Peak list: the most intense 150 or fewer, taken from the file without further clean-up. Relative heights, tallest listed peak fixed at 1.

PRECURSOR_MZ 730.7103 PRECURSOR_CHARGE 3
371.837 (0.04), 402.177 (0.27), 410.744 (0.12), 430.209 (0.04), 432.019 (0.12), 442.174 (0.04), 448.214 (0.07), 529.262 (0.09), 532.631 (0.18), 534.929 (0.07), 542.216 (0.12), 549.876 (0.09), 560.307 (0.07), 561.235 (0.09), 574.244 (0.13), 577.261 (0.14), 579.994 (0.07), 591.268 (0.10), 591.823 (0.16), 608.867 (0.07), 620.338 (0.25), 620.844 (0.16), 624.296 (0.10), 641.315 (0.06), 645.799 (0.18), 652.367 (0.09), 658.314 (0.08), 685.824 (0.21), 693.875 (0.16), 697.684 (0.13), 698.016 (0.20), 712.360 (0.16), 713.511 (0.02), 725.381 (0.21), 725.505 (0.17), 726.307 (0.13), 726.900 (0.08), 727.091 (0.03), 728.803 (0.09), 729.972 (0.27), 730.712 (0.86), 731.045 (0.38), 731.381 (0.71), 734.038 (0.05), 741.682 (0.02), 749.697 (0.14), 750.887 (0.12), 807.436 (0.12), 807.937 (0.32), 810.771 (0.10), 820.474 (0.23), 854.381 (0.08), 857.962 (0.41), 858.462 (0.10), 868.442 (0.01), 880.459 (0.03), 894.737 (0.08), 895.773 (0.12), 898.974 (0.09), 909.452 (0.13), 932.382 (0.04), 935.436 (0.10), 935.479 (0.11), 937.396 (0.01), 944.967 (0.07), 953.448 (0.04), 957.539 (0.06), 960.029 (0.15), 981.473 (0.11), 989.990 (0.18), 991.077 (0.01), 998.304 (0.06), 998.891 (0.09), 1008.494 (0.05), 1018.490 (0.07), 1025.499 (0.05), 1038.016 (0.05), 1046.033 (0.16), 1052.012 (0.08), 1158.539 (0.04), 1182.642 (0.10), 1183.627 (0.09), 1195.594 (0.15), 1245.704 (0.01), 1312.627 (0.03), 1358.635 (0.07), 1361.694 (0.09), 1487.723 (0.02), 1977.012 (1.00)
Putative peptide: VN[+0.9840]NFTLNFGPQHPAAHGVLR [medium]; or VNN[+0.9840]FTLNFGPQHPAAHGVLR [very low]
These differ only in where the modification sits.
Protein match: NADH dehydrogenase subunit 7 (CHLRE_09g405850v5, Q6V9A8)
Protein's organism: Chlamydomonas reinhardtii
Interpreted peaks, assuming the first: 410.744: y8++, 430.209: FGPQ internal, 577.261: b5, 591.823: y11++, 620.338: y12++, 620.844: y12++ iso1, 685.824: b12++, 693.875: y13++, 697.684: y19+++, 698.016: y19+++ iso1, 730.712: p+++, 731.045: p+++ iso1, 731.381: p+++ iso2, 750.887: y14++, 807.436: y15++, 820.474: y8, 857.962: y16++, 858.462: y16++ iso1, 957.539: y9, 1008.494: b9, 1046.033: y19++, 1182.642: y11

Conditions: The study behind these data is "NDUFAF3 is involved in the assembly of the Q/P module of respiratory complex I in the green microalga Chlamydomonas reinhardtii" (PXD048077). Sampled organism(s): Chlamydomonas reinhardtii. Sample conditions: material: purified mitochondria; extract: immunoprecipitation eluate. Proteolysis: trypsin. Acquisition was done on Q Exactive.